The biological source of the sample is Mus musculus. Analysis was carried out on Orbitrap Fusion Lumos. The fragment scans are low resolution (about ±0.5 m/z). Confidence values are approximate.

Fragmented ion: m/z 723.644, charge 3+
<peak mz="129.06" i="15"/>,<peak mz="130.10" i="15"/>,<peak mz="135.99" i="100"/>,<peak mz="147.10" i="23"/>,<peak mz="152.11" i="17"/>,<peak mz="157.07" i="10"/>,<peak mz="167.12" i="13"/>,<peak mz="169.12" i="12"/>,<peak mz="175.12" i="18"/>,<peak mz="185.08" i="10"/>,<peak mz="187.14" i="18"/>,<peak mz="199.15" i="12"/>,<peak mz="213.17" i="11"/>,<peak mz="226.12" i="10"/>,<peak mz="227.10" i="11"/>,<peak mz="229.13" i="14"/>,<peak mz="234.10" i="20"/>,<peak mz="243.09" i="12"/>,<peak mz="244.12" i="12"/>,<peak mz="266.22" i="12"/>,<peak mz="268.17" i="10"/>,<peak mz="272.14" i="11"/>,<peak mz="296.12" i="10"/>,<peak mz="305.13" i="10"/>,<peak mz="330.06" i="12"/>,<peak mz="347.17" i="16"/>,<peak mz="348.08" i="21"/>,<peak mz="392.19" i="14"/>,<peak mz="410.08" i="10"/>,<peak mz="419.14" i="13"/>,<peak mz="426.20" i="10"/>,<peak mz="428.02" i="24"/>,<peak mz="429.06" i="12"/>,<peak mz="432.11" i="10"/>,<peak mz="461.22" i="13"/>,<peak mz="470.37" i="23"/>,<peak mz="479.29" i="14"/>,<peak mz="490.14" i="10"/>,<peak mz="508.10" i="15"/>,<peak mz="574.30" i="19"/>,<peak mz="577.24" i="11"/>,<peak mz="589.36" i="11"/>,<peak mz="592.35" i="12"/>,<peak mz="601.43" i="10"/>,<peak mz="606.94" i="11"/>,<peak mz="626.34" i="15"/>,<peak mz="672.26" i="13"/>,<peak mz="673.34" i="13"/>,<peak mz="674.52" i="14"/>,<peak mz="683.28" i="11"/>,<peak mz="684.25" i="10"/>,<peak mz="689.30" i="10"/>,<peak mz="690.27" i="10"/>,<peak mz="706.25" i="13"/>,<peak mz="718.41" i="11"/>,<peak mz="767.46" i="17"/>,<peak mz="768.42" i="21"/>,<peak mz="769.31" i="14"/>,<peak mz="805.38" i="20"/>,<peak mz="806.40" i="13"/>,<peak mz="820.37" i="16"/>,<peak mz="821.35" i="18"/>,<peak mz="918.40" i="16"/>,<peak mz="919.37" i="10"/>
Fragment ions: 129.06 (y1-H2O), 147.10 (y1), 234.10 (y2), 305.13 (b2), 347.17 (y3), 392.19 (b4-H3PO4), 419.14 (b3), 490.14 (b4), 577.24 (b5), 589.36 (y5), 626.34 (y11 2+), 672.26 (b6-H2O), 690.27 (b6), 718.41 (y6), 805.38 (y7), 806.40 (y7 isotope), 820.37 (b8-H3PO4), 918.40 (b8)
Leading candidate: S[+79.9663]HNASIIDMGEESENQLSK
Conf.: probable
Alternative assignments: none
Monoisotopic mass: 2167.9093 Da; Bond coverage: 12 of 18; Protein: Calcium-dependent secretion activator 1 (Cadps, Q80TJ1); Stretches of unproven order: S1-H2, I7-D8, M9-E12, N15-Q16